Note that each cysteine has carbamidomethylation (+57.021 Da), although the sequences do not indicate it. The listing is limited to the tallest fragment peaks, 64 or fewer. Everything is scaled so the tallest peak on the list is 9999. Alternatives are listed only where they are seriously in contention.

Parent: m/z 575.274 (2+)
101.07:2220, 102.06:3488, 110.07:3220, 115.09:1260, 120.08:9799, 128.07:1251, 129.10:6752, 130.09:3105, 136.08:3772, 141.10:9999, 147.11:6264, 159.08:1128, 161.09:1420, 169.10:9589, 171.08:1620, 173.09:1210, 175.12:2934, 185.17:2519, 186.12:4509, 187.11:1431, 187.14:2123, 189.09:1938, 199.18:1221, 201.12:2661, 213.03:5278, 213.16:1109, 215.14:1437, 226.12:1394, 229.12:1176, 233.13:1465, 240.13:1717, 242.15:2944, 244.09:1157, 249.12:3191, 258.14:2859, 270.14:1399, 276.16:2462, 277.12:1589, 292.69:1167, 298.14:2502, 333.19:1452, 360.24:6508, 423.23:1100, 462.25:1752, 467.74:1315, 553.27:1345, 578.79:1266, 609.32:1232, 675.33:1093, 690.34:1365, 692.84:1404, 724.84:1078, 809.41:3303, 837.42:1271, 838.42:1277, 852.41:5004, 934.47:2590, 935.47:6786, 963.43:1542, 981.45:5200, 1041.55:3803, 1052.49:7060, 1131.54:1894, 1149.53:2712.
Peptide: PAEGGEFSVEK - near certain, 99%
PTMs: none
Formula: C50H76N12O19
Theoretical neutral mass: 1148.5350 Da
Matched intensity: 46%
From protein: SERPINE1 mRNA-binding protein 1 isoform X1 (serbp1a, F1Q5Q3)
Residues: 147-157
Taxon: Danio rerio
Measured neutral mass: 1148.533 Da
Identified fragments: y1 147.11; y2 276.16; y4 462.25; y5 609.32; y8 852.41; y9 981.45; y10 1052.49; b2 169.10; b3 298.14; y1-H2O 129.10; y1-NH3 130.09; y2-H2O 258.14; y9-H2O 963.43; a2 141.10; a3 270.14; p 1149.53; EGG internal 244.09; imm E 102.06; imm F 120.08

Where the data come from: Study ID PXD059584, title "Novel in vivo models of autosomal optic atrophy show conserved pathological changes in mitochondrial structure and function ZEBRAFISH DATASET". This one is from Danio rerio. The enzyme used for digestion was trypsin. Instrument of acquisition: Q Exactive. Fragment m/z values are singly charged equivalents where a charge could be assigned, and as recorded otherwise.